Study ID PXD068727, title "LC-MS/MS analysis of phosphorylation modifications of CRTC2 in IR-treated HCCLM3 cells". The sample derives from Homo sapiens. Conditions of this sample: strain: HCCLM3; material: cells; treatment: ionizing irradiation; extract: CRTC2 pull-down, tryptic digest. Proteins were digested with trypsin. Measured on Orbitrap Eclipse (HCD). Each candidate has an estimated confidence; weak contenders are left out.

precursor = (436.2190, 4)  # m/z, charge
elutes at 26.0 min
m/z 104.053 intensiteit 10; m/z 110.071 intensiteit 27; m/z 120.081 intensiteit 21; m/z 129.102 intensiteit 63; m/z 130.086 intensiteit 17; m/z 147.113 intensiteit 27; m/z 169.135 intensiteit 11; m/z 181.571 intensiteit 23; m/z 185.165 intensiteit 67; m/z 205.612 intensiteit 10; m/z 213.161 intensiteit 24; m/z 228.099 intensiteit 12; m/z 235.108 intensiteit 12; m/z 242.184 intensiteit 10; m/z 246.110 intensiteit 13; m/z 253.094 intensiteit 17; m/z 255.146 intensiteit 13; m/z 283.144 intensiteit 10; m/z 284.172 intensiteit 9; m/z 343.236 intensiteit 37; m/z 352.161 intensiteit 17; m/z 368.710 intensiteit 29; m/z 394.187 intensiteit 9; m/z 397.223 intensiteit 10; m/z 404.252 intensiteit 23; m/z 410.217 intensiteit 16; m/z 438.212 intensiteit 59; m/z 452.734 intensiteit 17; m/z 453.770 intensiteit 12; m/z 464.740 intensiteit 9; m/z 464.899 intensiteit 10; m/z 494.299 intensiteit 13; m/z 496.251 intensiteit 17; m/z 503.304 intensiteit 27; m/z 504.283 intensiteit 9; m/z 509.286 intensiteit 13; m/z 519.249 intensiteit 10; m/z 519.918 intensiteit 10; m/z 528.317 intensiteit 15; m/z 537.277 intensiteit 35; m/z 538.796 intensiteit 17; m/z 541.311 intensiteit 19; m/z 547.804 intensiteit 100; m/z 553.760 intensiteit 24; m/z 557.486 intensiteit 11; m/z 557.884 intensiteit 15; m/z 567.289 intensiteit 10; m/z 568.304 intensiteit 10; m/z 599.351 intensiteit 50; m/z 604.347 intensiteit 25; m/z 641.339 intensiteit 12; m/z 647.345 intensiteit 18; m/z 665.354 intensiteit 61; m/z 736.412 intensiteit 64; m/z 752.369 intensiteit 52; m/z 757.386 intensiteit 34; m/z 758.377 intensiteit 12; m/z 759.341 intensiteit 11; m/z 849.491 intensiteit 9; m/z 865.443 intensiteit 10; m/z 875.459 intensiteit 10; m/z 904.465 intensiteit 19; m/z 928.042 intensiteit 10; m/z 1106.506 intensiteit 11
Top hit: GKDHVVSDFSEHGSLK (prob. 99%)
Error: +2.2 ppm
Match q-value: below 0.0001
Protein: Delta-1-pyrroline-5-carboxylate synthase (ALDH18A1, P54886)
Protein's organism: Homo sapiens
Residues the ladder does not order: G1-H4, S7-D8, S10-E11, G13-L15
Assignments: {"immonium H": 110.07, "immonium F": 120.08, "y(1)-H2O": 129.10, "y(1)-NH3": 130.09, "y(1)": 147.11, "b(3)-H2O": 283.14, "int. DHV": 352.16, "y(4)": 404.25, "a(4)": 410.22, "b(4)": 438.21, "y(8)++": 452.73, "a(5)": 509.29, "b(5)": 537.28, "y(5)": 541.31, "y(10)++": 553.76, "y(7)": 757.39, "y(8)": 904.47, "y(10)": 1106.51}
Looks chimeric with: VLSGTIHAGQPVK/3 at m/z 436.25, with b(2) 213.16, y(3) 343.24, y(5) 528.32, y(6) 599.35, y(7) 736.41, y(8) 849.49